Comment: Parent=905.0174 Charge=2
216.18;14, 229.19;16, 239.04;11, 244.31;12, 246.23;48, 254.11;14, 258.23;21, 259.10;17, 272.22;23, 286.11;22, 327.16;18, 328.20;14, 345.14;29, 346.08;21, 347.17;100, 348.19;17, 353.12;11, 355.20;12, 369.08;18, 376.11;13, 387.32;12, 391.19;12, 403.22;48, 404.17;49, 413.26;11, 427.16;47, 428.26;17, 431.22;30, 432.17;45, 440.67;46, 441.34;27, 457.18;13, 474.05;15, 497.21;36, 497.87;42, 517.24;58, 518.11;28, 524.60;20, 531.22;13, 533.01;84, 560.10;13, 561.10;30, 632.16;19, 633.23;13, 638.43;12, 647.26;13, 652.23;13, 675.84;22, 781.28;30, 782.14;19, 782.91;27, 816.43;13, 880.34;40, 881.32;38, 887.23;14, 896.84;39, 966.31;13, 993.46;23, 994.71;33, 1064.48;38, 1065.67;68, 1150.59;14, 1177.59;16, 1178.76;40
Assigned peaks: 246.23 = y2 | 347.17 = y3 | 517.24 = y5 | 632.16 = y6 | 816.43 = y8 | 427.16 = b4 | 652.23 = b7 | 781.28 = b8 | 880.34 = b9 | 440.67 = b9 2+ | 993.46 = b10 | 497.21 = b10 2+ | 1064.48 = b11 | 533.01 = b11 2+ | 1177.59 = b12 | 428.26 = b4 iso1 | 782.14 = b8 iso1
Likeliest peptide: RAAQPGAEVLAIDGITVK
Confidence in the match: almost certain
Mass error: +2.6 ppm
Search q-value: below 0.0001
Source protein: Guanosine import ATP-binding protein NupO (nupO, O05253)
Position in protein: 248-265
Species: Bacillus subtilis
Residues the ladder does not order: R1-Q4, P5-A7, G14-I15, V17-K18

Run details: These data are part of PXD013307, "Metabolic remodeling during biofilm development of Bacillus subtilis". Origin (species): Bacillus subtilis subsp. subtilis NCIB 3610 = ATCC 6051 = DSM 10. Proteins were subjected to digestion with trypsin. MS2 fragmentation method: HCD. Low-resolution MS/MS; allow 0.5 m/z on fragment masses.